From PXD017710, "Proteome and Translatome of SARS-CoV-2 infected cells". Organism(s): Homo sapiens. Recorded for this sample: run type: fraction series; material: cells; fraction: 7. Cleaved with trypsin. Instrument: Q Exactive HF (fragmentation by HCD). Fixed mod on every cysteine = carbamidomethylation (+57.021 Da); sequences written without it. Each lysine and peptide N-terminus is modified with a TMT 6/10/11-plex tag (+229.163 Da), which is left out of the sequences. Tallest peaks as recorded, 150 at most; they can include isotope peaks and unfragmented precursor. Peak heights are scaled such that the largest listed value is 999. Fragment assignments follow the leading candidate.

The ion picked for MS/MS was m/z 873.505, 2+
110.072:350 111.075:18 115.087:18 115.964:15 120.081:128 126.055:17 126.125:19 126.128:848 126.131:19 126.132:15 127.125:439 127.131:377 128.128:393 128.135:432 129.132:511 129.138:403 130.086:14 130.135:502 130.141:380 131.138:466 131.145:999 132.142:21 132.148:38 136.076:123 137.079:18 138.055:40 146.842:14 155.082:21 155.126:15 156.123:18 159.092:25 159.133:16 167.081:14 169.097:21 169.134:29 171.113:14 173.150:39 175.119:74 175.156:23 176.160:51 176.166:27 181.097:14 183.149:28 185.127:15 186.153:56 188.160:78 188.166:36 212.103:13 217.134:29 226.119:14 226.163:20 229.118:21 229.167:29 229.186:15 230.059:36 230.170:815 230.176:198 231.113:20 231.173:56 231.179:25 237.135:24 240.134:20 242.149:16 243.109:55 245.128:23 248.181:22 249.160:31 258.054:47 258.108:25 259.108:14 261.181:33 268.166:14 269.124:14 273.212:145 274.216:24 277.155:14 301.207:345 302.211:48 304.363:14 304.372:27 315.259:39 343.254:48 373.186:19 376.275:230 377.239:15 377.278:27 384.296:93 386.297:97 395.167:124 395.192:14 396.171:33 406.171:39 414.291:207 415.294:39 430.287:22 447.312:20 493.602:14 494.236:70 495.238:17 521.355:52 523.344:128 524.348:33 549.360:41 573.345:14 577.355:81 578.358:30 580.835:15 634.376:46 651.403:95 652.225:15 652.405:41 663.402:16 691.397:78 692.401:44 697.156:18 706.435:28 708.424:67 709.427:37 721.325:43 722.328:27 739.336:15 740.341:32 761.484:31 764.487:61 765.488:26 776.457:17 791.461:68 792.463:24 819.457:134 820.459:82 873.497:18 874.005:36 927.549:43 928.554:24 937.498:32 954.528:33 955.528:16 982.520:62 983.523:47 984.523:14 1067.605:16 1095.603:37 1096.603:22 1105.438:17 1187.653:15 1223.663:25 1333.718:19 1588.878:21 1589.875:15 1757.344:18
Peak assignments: 376.275 (y_1 +K), 523.344 (y_2 +F), 651.403 (y_3 +Q), 764.487 (y_4 +L), 927.549 (y_5 +Y), 301.207 (b_1 +A), 414.291 (b_2 +L), 577.355 (b_3 +Y), 691.397 (b_4 +N), 819.457 (b_5 +Q), 982.520 (b_6 +Y), 1095.603 (b_7 +L), 1223.663 (b_8 +Q), 634.376 (y_3-NH3), 273.212 (a_1), 386.297 (a_2), 549.360 (a_3), 663.402 (a_4), 791.461 (a_5), 954.528 (a_6), 1067.605 (a_7), 406.171 (internal YNQ), 120.081 (immonium F), 136.076 (immonium Y), 230.170 (whole tag), 126.125 (reporter), 126.128 (reporter), 126.131 (reporter), 126.132 (reporter), 127.125 (reporter), 127.131 (reporter), 128.128 (reporter), 128.135 (reporter), 129.132 (reporter), 129.138 (reporter), 130.135 (reporter), 130.141 (reporter), 131.138 (reporter), 131.145 (reporter), 132.142 (reporter 13C), 132.148 (reporter 13C), 137.079 (immonium Y 13C), 231.173 (whole tag 13C), 274.216 (a_1 13C), 302.211 (b_1 13C), 377.278 (y_1 13C), 415.294 (b_2 13C), 524.348 (y_2 13C), 578.358 (b_3 13C), 652.405 (y_3 13C), 692.401 (b_4 13C), 765.488 (y_4 13C), 792.463 (a_5 13C), 820.459 (b_5 13C), 928.554 (y_5 13C), 955.528 (a_6 13C), 983.523 (b_6 13C), 984.523 (b_6 13C2), 1096.603 (b_7 13C)
Interpretation: ALYNQYLQFK
Match confidence: secure
Formula: C78[13C]8H130N16[15N]2O20 | Theoretical neutral mass: 1744.9918 Da | Share of listed intensity explained: 76% | Bonds covered: 9 of 9 | Protein match: Dystonin (DST, Q03001) | Residues: 308-317 | Protein's organism: Homo sapiens | Neutral mass: 1744.995 Da | Stretches of unproven order: none